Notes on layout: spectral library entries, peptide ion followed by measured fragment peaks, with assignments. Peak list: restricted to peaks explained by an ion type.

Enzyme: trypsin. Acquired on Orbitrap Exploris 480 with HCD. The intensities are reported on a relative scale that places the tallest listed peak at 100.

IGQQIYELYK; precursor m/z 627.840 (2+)
129.102 21 y1-H2O
130.087 20 y1-NH3
136.076 72 imm(Y)
143.118 13 a2
147.113 47 y1
171.113 31 b2
186.087 35 int(GQ)
242.150 11 int(QI)
257.124 12 int(QQ)
271.178 10 a3
277.155 11 int(IY)
293.113 29 int(YE)
299.171 29 b3
310.176 54 y2
314.146 24 int(GQQ)
406.198 39 int(IYE)
410.202 10 b4-NH3
423.260 34 y3
427.230 22 b4
519.281 9 int(IYEL)
533.783 30 y8-H2O++
552.303 37 y4
715.366 100 y5
828.449 65 y6
832.425 10 b7
939.484 31 y7-NH3
956.512 49 y7
1124.564 20 y9-NH3
1141.590 76 y9
Est. probability: 99%

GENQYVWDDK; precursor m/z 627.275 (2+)
129.102 30 y1-H2O
130.086 14 y1-NH3
136.076 17 imm(Y)
147.113 26 y1
159.077 54 a2
159.092 18 imm(W)
187.071 42 b2
243.108 31 int(NQ)
262.140 70 y2
263.140 11 int(YV)
283.103 8 b3-H2O
301.114 16 b3
377.166 53 y3
406.172 12 int(NQY)
417.139 8 int(WDD)
563.246 100 y4
662.314 60 y5
825.378 65 y6
936.412 15 y7-NH3
953.434 9 y7
1050.453 8 y8-NH3
1067.480 16 y8
Est. probability: 99%

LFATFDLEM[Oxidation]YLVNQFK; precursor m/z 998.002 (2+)
120.081 84 imm(F)
129.103 10 y1-H2O
147.113 9 y1
173.092 21 int(AT)
219.114 9 int(FA)
233.165 98 a2
243.109 14 int(NQ)
261.160 100 b2
294.181 26 y2
302.149 25 int(FAT-H2O)
320.159 14 int(FAT)
332.196 30 b3
364.151 23 int(TFD)
390.170 10 int(LEM[Oxidation])
415.235 15 b4-H2O
422.239 13 y3
433.245 10 b4
435.186 9 int(ATFD)
519.256 20 y4-NH3
536.283 68 y4
635.352 44 y5
748.437 31 y6
911.498 26 y7
994.535 20 y8-CH4SO
1058.532 20 y8
1123.575 26 y9-CH4SO
1187.574 24 y9
1236.666 16 y10-CH4SO
1300.668 16 y10
1351.693 20 y11-CH4SO
1415.687 22 y11
1498.756 20 y12-CH4SO
1562.757 14 y12
1599.815 10 y13-CH4SO
1663.802 9 y13
Est. probability: 99%